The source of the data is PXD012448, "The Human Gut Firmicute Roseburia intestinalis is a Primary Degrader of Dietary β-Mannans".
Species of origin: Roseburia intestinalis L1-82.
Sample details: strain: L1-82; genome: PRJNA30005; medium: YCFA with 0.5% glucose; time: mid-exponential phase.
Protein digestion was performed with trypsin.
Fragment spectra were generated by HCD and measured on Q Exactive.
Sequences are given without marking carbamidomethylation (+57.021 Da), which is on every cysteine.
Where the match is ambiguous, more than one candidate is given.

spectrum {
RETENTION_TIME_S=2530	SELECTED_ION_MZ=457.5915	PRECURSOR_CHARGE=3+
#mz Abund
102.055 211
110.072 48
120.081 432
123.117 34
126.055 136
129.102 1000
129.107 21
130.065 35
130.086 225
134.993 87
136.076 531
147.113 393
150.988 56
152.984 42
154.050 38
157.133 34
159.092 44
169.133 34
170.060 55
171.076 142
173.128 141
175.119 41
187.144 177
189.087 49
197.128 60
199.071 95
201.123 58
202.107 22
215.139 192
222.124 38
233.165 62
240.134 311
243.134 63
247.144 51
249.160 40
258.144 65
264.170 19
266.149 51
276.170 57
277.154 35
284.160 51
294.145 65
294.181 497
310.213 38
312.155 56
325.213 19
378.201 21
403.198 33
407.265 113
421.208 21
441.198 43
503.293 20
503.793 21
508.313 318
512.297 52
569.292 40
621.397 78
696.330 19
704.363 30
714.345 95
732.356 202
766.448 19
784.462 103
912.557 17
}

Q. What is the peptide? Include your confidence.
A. ESIEKYLTLFK
Confidence: 0.99

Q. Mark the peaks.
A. 147.113 is y1+ | 294.181 is y2+ | 407.265 is y3+ | 508.313 is y4+ | 621.397 is y5+ | 784.462 is y6+ | 912.557 is y7+ | 129.102 is y1-H2O+ | 130.086 is y1-NH3+ | 276.170 is y2-H2O+ | 277.154 is y2-NH3+ | 766.448 is y6-H2O+ | 512.297 is y8-H2O++ | 199.071 is b2-H2O+ | 312.155 is b3-H2O+ | 441.198 is b4-H2O+ | 569.292 is b5-H2O+ | 732.356 is b6-H2O+ | 102.055 is a1+ | 189.087 is a2+ | 173.128 is int. SI-CO | 187.144 is int. LT-CO | 197.128 is int. LT-H2O | 201.123 is int. SI | 215.139 is int. LT | 240.134 is int. EK-H2O | 243.134 is int. IE | 258.144 is int. EK | 378.201 is int. YLT | 403.198 is int. EKY-H2O | 421.208 is int. EKY | 120.081 is imm F | 136.076 is imm Y

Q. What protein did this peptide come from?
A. Histidine--tRNA ligase (hisS, C7G6Y8), residues 224 to 234.

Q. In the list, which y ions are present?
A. y1, y2, y3, y4, y5, y6 and y7.

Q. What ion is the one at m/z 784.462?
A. The ion y6+ gives the peak at m/z 784.462; it corresponds to the last 6 residues (YLTLFK), charge 1+.